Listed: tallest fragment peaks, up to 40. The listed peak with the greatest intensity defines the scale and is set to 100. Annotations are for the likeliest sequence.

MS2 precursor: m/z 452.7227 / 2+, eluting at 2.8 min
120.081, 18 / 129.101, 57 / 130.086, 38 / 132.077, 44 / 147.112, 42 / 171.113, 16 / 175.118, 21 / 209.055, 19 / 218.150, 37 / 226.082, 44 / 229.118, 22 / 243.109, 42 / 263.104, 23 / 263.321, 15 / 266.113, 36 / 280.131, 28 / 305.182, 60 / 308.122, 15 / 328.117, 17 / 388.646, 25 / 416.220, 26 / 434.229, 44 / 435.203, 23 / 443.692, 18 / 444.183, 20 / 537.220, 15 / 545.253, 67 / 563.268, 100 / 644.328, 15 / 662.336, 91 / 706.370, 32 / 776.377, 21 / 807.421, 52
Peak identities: {"y1 +K": 147.112, "y2 +A": 218.150, "y3 +S": 305.182, "y4 +E": 434.229, "y5 +E": 563.268, "y6 +V": 662.336, "b2 +NQ": 243.109, "y1-H2O": 129.101, "y1-NH3": 130.086, "y5-H2O": 545.253, "y6-H2O": 644.328, "b2-NH3": 226.082, "internal VE": 229.118}
Call: NQVEESAK
Match confidence: very high, 99%
Precursor error: +1.2 ppm | Explained intensity: 58% | Cleavages seen: 6 of 7 | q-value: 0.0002 | Protein match: Sarcolemmal membrane-associated protein (Slmap, Q3URD3) | Location: 553-560 | Taxon: Mus musculus

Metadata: The sample analysed here came from Mus musculus. Protein cleavage by trypsin. Note that the data were acquired on Orbitrap Fusion Lumos with HCD fragmentation.